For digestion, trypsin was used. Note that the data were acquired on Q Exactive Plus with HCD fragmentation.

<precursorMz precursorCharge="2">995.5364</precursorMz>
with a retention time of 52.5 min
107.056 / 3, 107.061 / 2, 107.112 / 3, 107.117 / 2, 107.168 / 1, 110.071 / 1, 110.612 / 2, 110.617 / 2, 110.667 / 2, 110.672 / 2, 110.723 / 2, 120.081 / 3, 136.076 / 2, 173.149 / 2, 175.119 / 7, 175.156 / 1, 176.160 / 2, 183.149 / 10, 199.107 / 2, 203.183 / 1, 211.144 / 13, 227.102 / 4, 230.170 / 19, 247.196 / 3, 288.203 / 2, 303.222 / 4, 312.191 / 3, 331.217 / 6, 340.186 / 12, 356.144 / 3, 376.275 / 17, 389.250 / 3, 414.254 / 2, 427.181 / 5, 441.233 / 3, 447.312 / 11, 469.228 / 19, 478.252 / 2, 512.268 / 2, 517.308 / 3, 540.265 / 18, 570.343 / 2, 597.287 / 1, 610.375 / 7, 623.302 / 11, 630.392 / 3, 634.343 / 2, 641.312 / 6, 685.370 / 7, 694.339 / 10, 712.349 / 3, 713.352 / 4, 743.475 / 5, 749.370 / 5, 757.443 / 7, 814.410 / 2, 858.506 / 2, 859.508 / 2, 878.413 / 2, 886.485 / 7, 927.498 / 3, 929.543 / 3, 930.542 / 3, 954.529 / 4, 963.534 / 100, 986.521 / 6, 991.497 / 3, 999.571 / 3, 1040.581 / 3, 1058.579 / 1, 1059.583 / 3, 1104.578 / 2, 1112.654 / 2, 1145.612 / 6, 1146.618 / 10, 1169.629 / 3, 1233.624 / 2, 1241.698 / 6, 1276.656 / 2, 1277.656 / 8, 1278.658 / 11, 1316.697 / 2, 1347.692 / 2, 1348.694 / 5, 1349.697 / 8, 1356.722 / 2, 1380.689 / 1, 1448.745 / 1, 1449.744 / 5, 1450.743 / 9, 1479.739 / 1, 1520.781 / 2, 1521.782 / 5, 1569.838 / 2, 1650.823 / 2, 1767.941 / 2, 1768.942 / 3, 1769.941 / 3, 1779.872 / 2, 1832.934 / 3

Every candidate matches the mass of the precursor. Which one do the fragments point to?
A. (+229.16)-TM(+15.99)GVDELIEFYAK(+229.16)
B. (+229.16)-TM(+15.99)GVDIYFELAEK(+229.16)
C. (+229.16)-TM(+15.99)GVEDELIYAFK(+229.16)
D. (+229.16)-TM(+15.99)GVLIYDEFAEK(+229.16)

(+229.16)-TM(+15.99)GVDELIEFYAK(+229.16), option A.

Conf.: secure
Assigned peaks: imm F at 120.081, imm Y at 136.076, cleaved tag at 230.170, a1 at 303.222, b1 at 331.217, y1 at 376.275, b2-CH4SO at 414.254, y2 at 447.312, b2 at 478.252, b4-CH4SO at 570.343, y3 at 610.375, b4 at 634.343, b5-CH4SO at 685.370, b5 at 749.370, y4 at 757.443, b6-CH4SO at 814.410, b6 at 878.413, y5 at 886.485, b7-CH4SO at 927.498, precursor-CH4SO(2+) at 963.534, precursor-H2O(2+) at 986.521, b7 at 991.497, y6 at 999.571, b8-CH4SO at 1040.581, b8 at 1104.578, y7 at 1112.654, b9-CH4SO at 1169.629, b9 at 1233.624, y8 at 1241.698, b10-CH4SO at 1316.697, y9 at 1356.722, b10 at 1380.689